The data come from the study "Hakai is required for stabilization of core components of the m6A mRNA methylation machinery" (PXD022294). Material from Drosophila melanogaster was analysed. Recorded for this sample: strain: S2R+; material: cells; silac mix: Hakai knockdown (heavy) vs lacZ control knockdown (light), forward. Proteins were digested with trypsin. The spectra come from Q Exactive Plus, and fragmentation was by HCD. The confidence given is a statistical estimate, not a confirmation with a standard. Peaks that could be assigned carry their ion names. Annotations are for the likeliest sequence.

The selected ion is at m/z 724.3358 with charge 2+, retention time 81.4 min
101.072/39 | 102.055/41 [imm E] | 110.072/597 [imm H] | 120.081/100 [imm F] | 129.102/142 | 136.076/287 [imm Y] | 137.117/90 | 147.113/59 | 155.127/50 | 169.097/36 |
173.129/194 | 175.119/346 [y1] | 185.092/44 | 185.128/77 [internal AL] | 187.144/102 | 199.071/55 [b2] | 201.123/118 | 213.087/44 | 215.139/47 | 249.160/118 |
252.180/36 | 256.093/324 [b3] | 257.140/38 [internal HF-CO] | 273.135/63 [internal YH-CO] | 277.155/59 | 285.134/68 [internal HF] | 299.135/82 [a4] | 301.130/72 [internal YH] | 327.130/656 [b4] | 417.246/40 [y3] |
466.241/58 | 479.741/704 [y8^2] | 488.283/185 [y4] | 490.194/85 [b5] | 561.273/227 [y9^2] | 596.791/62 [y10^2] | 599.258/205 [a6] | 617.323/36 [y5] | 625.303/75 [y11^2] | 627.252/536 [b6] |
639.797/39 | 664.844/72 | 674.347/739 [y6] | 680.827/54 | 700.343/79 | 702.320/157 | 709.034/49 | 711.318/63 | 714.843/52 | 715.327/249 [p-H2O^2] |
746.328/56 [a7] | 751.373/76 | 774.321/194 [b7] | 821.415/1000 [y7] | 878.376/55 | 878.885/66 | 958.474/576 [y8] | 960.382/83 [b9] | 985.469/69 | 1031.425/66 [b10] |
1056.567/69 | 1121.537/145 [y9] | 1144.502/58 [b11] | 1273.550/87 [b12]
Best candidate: TN(-nh3)GAYHFGEALER (confidence 75%) or anything else (confidence 25%)
Neutral mass: 1446.657 Da